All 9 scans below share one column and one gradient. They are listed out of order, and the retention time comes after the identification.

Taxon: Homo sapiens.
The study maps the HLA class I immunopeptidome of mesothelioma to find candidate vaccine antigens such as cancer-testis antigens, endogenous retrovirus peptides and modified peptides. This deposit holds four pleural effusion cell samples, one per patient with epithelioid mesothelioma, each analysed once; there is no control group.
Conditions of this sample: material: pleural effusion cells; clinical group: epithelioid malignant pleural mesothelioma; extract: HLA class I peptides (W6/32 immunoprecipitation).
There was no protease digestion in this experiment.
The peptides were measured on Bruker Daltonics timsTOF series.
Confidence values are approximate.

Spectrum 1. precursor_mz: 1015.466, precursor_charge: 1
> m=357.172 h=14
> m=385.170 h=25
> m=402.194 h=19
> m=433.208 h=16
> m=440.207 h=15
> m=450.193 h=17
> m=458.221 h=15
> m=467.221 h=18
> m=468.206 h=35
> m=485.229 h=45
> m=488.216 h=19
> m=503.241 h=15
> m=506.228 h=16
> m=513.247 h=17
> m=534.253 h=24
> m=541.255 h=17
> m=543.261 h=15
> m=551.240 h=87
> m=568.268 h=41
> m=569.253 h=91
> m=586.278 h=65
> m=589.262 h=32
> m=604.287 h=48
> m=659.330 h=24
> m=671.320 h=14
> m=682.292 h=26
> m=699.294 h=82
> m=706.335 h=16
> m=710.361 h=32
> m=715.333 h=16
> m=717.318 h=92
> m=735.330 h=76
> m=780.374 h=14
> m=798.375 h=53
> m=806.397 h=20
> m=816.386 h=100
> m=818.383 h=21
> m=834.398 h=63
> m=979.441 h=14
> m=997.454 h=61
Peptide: QTATTTMVY
Chance of being right: 0.99
Fragment assignments: 816.386 -> b8-H2O, 717.318 -> b7-H2O, 735.330 -> b7, 586.278 -> b6-H2O, 834.398 -> b8, 997.454 -> precursor-H2O, 604.287 -> b6, 485.229 -> b5-H2O, 385.170 -> b4-NH3, 806.397 -> a8, 402.194 -> b4, 513.247 -> y4, 433.208 -> internal TTMV, 715.333 -> y6, 503.241 -> b5
Retention time: 19.9 min

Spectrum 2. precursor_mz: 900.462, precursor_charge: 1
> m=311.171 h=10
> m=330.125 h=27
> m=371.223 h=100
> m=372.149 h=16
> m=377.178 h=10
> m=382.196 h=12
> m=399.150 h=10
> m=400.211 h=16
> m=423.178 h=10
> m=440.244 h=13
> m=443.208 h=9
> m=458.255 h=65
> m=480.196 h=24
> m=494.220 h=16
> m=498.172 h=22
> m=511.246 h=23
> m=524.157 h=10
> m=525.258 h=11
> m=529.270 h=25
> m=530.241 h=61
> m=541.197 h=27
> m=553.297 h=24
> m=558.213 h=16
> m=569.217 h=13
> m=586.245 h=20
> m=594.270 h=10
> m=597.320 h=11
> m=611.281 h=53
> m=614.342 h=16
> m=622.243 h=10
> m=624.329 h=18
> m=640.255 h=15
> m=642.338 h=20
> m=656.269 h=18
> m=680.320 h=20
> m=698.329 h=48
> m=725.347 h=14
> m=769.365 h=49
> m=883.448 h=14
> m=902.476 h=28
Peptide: AEELSPAAL
Chance of being right: 0.99
Fragment assignments: 371.223 -> y4, 458.255 -> y5, 530.241 -> b5, 769.365 -> b8, 698.329 -> b7, 330.125 -> b3, 680.320 -> b7-H2O, 440.244 -> y5-H2O, 443.208 -> b4
Retention time: 30.3 min

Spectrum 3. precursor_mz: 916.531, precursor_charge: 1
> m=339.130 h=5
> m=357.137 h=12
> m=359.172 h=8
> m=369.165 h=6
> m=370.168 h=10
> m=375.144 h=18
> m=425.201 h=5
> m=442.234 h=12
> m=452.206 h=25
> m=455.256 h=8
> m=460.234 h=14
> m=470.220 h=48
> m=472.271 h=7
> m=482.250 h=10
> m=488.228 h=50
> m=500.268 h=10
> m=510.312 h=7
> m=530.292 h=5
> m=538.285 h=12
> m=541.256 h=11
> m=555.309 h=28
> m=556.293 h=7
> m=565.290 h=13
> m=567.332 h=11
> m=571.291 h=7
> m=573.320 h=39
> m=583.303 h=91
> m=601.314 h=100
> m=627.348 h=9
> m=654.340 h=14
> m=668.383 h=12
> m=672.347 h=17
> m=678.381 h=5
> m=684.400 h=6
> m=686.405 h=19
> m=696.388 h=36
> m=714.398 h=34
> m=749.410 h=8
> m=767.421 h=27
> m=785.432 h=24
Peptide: TEGSLIIAL
Chance of being right: 0.99
Fragment assignments: 601.314 -> b6, 583.303 -> b6-H2O, 488.228 -> b5, 470.220 -> b5-H2O, 573.320 -> a6, 696.388 -> b7-H2O, 714.398 -> b7, 767.421 -> b8-H2O, 785.432 -> b8, 686.405 -> a7, 375.144 -> b4, 460.234 -> a5, 357.137 -> b4-H2O
Retention time: 53.1 min

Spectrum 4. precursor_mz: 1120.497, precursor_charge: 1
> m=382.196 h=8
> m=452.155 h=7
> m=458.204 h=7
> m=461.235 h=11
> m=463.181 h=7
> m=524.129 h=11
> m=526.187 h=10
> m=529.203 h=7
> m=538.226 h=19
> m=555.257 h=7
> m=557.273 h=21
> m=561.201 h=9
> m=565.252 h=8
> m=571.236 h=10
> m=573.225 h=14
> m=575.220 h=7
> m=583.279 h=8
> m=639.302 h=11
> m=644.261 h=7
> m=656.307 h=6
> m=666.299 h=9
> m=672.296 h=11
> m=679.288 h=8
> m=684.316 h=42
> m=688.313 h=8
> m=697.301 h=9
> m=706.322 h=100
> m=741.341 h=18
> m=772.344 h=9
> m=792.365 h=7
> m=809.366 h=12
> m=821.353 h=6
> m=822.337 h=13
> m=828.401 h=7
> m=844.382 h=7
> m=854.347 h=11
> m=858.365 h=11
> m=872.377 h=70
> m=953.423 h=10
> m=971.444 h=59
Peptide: GEIDPATGMVM
Chance of being right: 0.99
Fragment assignments: 706.322 -> y7, 872.377 -> b9, 971.444 -> b10, 684.316 -> b7, 557.273 -> internal PATGMV, 538.226 -> y5, 741.341 -> b8, 953.423 -> b10-H2O, 666.299 -> b7-H2O, 688.313 -> y7-H2O, 565.252 -> b6-H2O, 583.279 -> b6, 458.204 -> internal PATGM, 844.382 -> a9, 821.353 -> y8
Retention time: 34.7 min

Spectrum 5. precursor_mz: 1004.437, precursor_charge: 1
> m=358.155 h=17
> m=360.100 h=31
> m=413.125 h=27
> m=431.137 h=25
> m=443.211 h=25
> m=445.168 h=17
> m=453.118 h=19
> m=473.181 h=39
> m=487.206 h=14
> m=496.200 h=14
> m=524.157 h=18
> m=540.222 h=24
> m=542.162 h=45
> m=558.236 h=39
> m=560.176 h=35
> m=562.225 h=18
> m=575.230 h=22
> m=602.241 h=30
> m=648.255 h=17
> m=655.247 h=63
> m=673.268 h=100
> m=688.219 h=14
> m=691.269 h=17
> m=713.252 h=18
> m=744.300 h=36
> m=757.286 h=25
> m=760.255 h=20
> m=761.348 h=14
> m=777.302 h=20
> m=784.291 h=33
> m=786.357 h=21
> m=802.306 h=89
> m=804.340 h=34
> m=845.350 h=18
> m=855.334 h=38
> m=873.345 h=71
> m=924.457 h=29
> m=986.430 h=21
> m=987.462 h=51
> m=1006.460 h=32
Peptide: AELEDDEAL
Chance of being right: 0.98
Fragment assignments: 673.268 -> b6, 802.306 -> b7, 873.345 -> b8, 655.247 -> b6-H2O, 473.181 -> internal LEDD, 558.236 -> b5, 855.334 -> b8-H2O, 804.340 -> y7, 784.291 -> b7-H2O, 360.100 -> internal EDD, 443.211 -> b4, 431.137 -> internal DDEA, 540.222 -> b5-H2O, 986.430 -> precursor-H2O, 786.357 -> y7-H2O, 562.225 -> y5, 845.350 -> a8, 358.155 -> internal LED, 691.269 -> y6, 487.206 -> internal ELED
Retention time: 21.9 min

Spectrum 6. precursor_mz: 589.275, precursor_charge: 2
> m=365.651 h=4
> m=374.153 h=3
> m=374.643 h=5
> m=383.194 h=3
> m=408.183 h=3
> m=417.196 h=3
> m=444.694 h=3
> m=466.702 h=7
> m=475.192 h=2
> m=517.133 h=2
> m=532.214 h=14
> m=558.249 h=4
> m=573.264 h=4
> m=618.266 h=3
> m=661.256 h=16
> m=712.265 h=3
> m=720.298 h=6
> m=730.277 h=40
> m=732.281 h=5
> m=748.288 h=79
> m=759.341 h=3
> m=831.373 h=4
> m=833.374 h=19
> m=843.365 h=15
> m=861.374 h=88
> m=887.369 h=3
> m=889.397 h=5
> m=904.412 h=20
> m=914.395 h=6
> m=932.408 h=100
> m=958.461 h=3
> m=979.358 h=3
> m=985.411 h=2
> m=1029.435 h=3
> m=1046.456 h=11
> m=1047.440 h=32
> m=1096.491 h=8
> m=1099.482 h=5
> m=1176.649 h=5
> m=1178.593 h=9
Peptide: REMDESLANL
Chance of being right: 0.99
Fragment assignments: 932.408 -> b8, 861.374 -> b7, 748.288 -> b6, 730.277 -> b6-H2O, 904.412 -> a8, 833.374 -> a7, 661.256 -> b5, 843.365 -> b7-H2O, 532.214 -> b4, 1046.456 -> b9, 466.702 -> b8 2+, 720.298 -> a6, 914.395 -> b8-H2O, 374.643 -> b6 2+, 1029.435 -> b9-NH3, 417.196 -> b3
Retention time: 26.3 min

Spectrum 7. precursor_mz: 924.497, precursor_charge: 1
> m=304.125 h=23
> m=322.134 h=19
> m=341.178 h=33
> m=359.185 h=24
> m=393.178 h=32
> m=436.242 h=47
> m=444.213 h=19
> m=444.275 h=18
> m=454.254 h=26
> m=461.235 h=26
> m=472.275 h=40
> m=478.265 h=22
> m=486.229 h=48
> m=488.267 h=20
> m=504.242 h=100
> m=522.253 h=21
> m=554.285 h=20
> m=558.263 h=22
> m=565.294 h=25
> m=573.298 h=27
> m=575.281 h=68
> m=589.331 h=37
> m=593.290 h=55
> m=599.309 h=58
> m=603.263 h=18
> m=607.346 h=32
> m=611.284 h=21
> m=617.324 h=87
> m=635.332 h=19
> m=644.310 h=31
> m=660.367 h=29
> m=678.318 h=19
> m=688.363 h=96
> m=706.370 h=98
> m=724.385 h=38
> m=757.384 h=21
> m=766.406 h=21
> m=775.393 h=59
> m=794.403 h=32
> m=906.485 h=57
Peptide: LSLGTYASL
Chance of being right: 0.95
Fragment assignments: 706.370 -> b7, 688.363 -> b7-H2O, 617.324 -> b6-H2O, 775.393 -> b8-H2O, 906.485 -> precursor-H2O, 593.290 -> y6-H2O, 472.275 -> b5, 724.385 -> y7, 393.178 -> internal GTYA, 607.346 -> a6, 454.254 -> b5-H2O, 359.185 -> internal SLGT, 304.125 -> internal GTY-H2O, 611.284 -> y6, 554.285 -> y5, 322.134 -> internal GTY, 635.332 -> b6, 444.275 -> a5
Retention time: 43.1 min

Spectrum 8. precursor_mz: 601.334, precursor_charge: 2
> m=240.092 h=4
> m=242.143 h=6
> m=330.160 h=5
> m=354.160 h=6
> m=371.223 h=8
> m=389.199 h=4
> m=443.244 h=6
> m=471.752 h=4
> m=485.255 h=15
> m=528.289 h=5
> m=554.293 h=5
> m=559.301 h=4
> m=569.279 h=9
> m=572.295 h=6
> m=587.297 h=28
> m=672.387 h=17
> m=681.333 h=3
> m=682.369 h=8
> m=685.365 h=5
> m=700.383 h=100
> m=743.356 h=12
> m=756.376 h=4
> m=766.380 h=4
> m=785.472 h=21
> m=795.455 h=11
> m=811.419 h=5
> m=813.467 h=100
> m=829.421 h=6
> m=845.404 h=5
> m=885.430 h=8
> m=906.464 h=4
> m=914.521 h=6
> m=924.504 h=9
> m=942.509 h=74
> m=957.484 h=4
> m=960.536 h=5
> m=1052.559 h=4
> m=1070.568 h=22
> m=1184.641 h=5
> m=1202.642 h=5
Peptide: KELSELIEQL
Chance of being right: 0.99
Fragment assignments: 700.383 -> b6, 813.467 -> b7, 942.509 -> b8, 587.297 -> b5, 1070.568 -> b9, 785.472 -> a7, 672.387 -> a6, 485.255 -> y4-NH3, 795.455 -> b7-H2O, 569.279 -> b5-H2O, 924.504 -> b8-H2O, 682.369 -> b6-H2O, 371.223 -> b3, 443.244 -> internal LSEL, 242.143 -> y2-H2O, 914.521 -> a8, 330.160 -> internal ELS, 559.301 -> a5, 1052.559 -> b9-H2O, 389.199 -> y3, 471.752 -> b8 2+
Retention time: 46.3 min

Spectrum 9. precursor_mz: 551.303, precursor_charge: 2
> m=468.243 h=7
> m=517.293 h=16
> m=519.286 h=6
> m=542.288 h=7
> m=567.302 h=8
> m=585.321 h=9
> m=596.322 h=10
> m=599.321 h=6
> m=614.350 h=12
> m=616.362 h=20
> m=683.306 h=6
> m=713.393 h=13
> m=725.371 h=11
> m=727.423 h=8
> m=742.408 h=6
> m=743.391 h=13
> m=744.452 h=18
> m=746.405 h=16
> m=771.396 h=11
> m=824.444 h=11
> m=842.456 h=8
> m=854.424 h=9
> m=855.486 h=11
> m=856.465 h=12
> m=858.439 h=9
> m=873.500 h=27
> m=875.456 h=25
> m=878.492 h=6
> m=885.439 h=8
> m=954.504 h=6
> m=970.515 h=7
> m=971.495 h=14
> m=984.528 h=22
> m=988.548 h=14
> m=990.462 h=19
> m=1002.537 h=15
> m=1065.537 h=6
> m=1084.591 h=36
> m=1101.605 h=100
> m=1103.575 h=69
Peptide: VEEKVKEQL
Chance of being right: 0.99
Fragment assignments: 1101.605 -> precursor, 873.500 -> y7, 984.528 -> y8-H2O, 616.362 -> y5, 744.452 -> y6, 517.293 -> y4, 1002.537 -> y8, 856.465 -> y7-NH3, 824.444 -> b7-H2O, 855.486 -> y7-H2O, 585.321 -> b5, 842.456 -> b7, 567.302 -> b5-H2O, 727.423 -> y6-NH3, 468.243 -> b4-H2O, 970.515 -> b8
Retention time: 9.5 min